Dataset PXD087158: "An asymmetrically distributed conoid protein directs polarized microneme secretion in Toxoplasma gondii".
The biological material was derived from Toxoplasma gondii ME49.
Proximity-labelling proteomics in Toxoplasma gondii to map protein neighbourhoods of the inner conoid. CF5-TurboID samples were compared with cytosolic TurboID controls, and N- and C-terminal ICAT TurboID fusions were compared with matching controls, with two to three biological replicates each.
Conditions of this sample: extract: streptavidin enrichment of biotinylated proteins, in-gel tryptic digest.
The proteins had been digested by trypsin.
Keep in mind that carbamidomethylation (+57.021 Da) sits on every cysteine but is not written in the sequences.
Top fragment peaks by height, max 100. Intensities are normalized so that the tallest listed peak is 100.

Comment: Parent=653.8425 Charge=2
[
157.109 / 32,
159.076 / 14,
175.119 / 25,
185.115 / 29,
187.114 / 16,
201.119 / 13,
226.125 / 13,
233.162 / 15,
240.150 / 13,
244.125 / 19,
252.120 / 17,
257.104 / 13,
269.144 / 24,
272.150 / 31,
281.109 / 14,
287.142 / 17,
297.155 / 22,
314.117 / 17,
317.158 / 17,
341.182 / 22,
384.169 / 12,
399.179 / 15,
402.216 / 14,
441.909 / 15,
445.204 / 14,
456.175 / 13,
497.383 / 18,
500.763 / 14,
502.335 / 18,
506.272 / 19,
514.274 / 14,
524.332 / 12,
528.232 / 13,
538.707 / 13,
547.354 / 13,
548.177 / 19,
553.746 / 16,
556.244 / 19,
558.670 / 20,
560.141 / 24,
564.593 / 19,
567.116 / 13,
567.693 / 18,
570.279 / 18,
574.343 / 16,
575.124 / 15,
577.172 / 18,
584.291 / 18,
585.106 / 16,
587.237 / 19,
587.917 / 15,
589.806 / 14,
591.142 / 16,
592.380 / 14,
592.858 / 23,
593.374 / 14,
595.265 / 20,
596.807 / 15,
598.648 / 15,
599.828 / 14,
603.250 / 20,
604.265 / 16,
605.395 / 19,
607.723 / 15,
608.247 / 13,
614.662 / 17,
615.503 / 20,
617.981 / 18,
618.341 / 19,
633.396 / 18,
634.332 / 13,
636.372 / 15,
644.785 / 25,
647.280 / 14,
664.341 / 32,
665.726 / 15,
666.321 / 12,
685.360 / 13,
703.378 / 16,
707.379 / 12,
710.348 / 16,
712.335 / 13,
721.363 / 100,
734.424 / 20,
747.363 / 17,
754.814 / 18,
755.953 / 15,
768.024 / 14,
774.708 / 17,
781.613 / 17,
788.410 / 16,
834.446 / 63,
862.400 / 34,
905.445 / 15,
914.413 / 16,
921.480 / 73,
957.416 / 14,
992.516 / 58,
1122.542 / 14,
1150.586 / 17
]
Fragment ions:
721.36 y7
921.48 y9
834.45 y8
992.52 y10
157.11 y1-18
664.34 y6
175.12 y1
297.16 b4-18
506.27 y4
1150.59 y12
Putative peptide: GVSAASLGSAFSPR, 0.99
Calculated monoisotopic mass: 1305.6677 Da; Precursor error: +2.1 ppm; Cleavages seen: 8 of 13; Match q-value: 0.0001; Protein: Uncharacterized protein (TGME49_264890, S8EZD2); Residues: 739-752; Species: Toxoplasma gondii; Precursor neutral mass: 1305.670 Da